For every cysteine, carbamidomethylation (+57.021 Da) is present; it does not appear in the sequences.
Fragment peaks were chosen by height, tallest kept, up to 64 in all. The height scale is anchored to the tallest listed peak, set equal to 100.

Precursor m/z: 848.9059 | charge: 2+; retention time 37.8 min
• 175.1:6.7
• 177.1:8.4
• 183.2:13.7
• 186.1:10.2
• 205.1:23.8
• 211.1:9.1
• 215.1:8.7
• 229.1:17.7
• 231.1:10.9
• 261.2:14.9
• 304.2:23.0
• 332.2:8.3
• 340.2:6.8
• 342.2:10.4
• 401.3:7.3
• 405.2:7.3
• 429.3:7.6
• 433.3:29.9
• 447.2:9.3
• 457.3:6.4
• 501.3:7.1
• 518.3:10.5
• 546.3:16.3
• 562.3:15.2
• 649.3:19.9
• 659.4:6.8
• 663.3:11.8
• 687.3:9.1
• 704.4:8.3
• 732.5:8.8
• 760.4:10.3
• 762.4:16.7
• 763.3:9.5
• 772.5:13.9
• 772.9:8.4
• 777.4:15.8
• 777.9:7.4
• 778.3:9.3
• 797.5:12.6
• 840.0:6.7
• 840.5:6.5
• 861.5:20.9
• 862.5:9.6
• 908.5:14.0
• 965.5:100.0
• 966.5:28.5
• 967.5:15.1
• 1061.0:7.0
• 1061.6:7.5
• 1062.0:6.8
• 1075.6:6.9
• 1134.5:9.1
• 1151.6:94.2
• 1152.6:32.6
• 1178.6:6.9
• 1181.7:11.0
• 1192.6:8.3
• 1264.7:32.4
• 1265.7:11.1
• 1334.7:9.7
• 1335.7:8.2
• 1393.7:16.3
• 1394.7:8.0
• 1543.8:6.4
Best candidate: GFVELWGMQSTEANK - 0.99
Matched intensity: 61%
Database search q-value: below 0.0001
Organism: Nitrosopumilus maritimus
Measured neutral mass: 1695.797 Da
Residues the ladder does not order: G1-F2, T11-E12, N14-K15
Fragment matches:
| m/z | ion |
|---|---|
| 261.2 | y2 +NK |
| 332.2 | y3 +A |
| 562.3 | y5 +TE |
| 649.3 | y6 +S |
| 777.4 | y7 +Q |
| 908.5 | y8 +M |
| 965.5 | y9 +G |
| 1151.6 | y10 +W |
| 1264.7 | y11 +L |
| 1393.7 | y12 +E |
| 205.1 | b2 +GF |
| 304.2 | b3 +V |
| 433.3 | b4 +E |
| 546.3 | b5 +L |
| 732.5 | b6 +W |
| 760.4 | y7-NH3 |
| 1134.5 | y10-NH3 |
| 177.1 | a2 |
| 405.2 | a4 |
| 518.3 | a5 |
| 704.4 | a6 |
| 840.0 | parent-H2O²⁺ |
| 966.5 | y9 isotope |
| 1152.6 | y10 isotope |
| 1265.7 | y11 isotope |
| 1394.7 | y12 isotope |

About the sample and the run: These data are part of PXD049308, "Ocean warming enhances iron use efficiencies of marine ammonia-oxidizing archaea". Sample from Nitrosopumilus maritimus SCM1. The digestion used trypsin. MS/MS acquired on Orbitrap Fusion. Fragment m/z values are accurate only to about 0.5.